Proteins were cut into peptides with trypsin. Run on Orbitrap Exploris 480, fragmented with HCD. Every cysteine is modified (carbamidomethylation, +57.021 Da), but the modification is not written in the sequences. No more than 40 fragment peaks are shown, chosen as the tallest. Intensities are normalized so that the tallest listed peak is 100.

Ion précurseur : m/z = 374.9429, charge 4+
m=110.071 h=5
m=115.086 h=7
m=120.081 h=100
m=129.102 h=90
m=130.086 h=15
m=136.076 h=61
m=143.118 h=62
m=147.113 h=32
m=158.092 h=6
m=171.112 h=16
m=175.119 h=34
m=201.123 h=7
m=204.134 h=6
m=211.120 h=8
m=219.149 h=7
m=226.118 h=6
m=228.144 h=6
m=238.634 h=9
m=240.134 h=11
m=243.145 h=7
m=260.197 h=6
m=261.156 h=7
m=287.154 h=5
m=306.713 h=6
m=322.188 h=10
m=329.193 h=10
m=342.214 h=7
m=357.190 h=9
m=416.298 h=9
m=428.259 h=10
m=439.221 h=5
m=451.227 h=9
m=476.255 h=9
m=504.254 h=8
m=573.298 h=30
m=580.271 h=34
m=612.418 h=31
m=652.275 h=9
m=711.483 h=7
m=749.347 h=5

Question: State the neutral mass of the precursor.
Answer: 1495.742 Da, i.e. (m/z − 1.00728) × 4.

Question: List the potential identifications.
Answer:
* AREFYEKPTAER, probability 0.99

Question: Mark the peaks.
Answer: [(120.081, "Imm-F"), (136.076, "Imm-Y"), (158.092, "y1-NH3+"), (175.119, "y1+"), (211.120, "b2-NH3+"), (228.144, "b2+"), (287.154, "y5++"), (329.193, "a3+"), (357.190, "b3+"), (476.255, "y4+"), (504.254, "b4+"), (573.298, "y5+")]

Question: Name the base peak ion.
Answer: Assignment for m/z 120.081: Imm-F, i.e. the immonium ion of phenylalanine.

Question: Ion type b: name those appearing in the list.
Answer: b2, b3 and b4.